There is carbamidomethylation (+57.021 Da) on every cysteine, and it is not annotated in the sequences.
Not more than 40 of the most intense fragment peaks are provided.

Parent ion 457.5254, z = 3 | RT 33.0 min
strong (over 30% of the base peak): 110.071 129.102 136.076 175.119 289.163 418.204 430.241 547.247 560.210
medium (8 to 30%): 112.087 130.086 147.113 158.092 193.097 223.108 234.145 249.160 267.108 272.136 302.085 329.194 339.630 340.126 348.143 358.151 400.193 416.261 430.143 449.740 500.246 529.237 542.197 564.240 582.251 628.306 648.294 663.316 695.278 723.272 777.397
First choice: GYHSDYTEENR - very high
Molecular formula: C57H79N17O23
Calculated monoisotopic mass: 1369.5535 Da
Error: +0.7 ppm
Bond coverage: 7 of 10
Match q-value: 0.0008
Organism: Dehalobacter restrictus
Peaks accounted for: y1 at 175.119, y2 at 289.163, y3 at 418.204, y4 at 547.247, y5 at 648.294, b3 at 358.151, b5 at 560.210, b6 at 723.272, y1-NH3 at 158.092, y2-NH3 at 272.136, y3-H2O at 400.193, y4-H2O at 529.237, b5-H2O at 542.197, a2 at 193.097, a6 at 695.278, internal HSD at 340.126, immonium H at 110.071, immonium R-NH3 at 112.087, immonium Y at 136.076

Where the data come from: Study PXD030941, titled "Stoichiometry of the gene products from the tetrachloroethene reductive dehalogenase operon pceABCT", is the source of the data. This sample is of Dehalobacter restrictus origin. Peptides were generated by digestion with trypsin. Mass spectrometer Orbitrap Exploris 480, fragmentation HCD.